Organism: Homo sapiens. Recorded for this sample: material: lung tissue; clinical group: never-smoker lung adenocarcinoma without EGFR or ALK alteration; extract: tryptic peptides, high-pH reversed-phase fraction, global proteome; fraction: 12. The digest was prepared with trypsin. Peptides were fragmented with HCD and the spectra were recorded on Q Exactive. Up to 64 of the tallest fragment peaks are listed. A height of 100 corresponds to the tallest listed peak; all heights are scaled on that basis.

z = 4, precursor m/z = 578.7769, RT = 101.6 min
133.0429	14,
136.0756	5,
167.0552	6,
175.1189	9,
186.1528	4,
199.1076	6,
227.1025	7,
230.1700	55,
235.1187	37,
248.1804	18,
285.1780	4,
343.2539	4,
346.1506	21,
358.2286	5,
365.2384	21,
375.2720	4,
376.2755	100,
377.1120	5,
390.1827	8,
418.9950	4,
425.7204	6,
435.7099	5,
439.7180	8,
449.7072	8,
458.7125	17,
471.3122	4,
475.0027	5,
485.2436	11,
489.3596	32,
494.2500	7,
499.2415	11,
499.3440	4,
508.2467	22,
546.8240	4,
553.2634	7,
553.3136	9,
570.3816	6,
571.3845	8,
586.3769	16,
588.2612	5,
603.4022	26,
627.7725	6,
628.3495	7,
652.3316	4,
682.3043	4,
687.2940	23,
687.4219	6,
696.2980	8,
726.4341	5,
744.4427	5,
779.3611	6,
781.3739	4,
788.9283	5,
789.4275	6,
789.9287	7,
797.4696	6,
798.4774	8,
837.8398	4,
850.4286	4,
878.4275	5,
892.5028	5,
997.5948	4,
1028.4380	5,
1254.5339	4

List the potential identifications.
[+229.1629]-HPEC[+57.0215]YVC[+57.0215]TDC[+57.0215]GTNLK[+229.1629]
Assignment confidence: very strong, 99%

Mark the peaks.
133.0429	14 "imm(C(cam))",
136.0756	5 "imm(Y)",
167.0552	6 "unknown",
175.1189	9 "unknown",
186.1528	4 "unknown",
199.1076	6 "int. PE-CO",
227.1025	7 "int. PE",
230.1700	55 "cleaved tag",
235.1187	37 "unknown",
248.1804	18 "unknown",
285.1780	4 "unknown",
343.2539	4 "unknown",
346.1506	21 "unknown",
358.2286	5 "unknown",
365.2384	21 "unknown",
375.2720	4 "unknown",
376.2755	100 "y1",
377.1120	5 "int. C[+57.0215]TD",
390.1827	8 "unknown",
418.9950	4 "unknown",
425.7204	6 "unknown",
435.7099	5 "unknown",
439.7180	8 "unknown",
449.7072	8 "b5-H2O++",
458.7125	17 "b5++",
471.3122	4 "unknown",
475.0027	5 "unknown",
485.2436	11 "unknown",
489.3596	32 "y2",
494.2500	7 "unknown",
499.2415	11 "b6-H2O++",
499.3440	4 "unknown",
508.2467	22 "b6++",
546.8240	4 "unknown",
553.2634	7 "unknown",
553.3136	9 "unknown",
570.3816	6 "unknown",
571.3845	8 "unknown",
586.3769	16 "y3-NH3",
588.2612	5 "b7++",
603.4022	26 "y3",
627.7725	6 "unknown",
628.3495	7 "unknown",
652.3316	4 "unknown",
682.3043	4 "unknown",
687.2940	23 "b9-H2O++",
687.4219	6 "y4-NH3",
696.2980	8 "b9++",
726.4341	5 "unknown",
744.4427	5 "y5-NH3",
779.3611	6 "unknown",
781.3739	4 "unknown",
788.9283	5 "unknown",
789.4275	6 "unknown",
789.9287	7 "unknown",
797.4696	6 "unknown",
798.4774	8 "unknown",
837.8398	4 "unknown",
850.4286	4 "unknown",
878.4275	5 "unknown",
892.5028	5 "unknown",
997.5948	4 "unknown",
1028.4380	5 "unknown",
1254.5339	4 "unknown"

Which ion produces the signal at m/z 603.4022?
That's y3 at m/z 603.4022, in other words the last 3 residues (NLK), charge 1+.